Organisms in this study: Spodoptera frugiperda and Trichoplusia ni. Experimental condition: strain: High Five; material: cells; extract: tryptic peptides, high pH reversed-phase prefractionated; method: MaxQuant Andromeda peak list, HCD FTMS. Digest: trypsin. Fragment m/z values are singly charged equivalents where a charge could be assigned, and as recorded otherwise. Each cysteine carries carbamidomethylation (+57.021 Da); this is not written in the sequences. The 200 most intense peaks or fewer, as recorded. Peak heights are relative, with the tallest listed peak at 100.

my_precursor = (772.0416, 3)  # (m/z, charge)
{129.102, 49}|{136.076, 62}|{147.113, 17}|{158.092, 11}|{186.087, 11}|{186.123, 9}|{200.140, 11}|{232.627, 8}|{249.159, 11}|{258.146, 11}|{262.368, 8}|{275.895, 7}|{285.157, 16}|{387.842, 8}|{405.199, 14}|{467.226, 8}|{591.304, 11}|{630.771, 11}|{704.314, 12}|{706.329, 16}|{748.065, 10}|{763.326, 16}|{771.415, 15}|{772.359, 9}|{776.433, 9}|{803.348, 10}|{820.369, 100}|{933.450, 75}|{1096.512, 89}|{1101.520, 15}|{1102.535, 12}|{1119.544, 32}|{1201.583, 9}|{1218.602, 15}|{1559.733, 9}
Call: AKPSNYLEESVYLNDSVEEK
Est. probability: 0.90
Calculated mass: 2313.1012 Da | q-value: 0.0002 | Stretches of unproven order: A1-K2, P3-S10, S16-V17
Fragment ions:
| m/z | ion |
|---|---|
| 129.102 | y1-H2O |
| 136.076 | imm(Y) |
| 147.113 | y1 |
| 200.140 | b2 |
| 258.146 | y2-H2O |
| 405.199 | y3 |
| 467.226 | y8++ |
| 591.304 | y5 |
| 706.329 | y6 |
| 803.348 | y7-NH3 |
| 820.369 | y7 |
| 933.450 | y8 |
| 1096.512 | y9 |
| 1101.520 | b10-H2O |
| 1119.544 | b10 |
| 1201.583 | b11-NH3 |
| 1218.602 | b11 |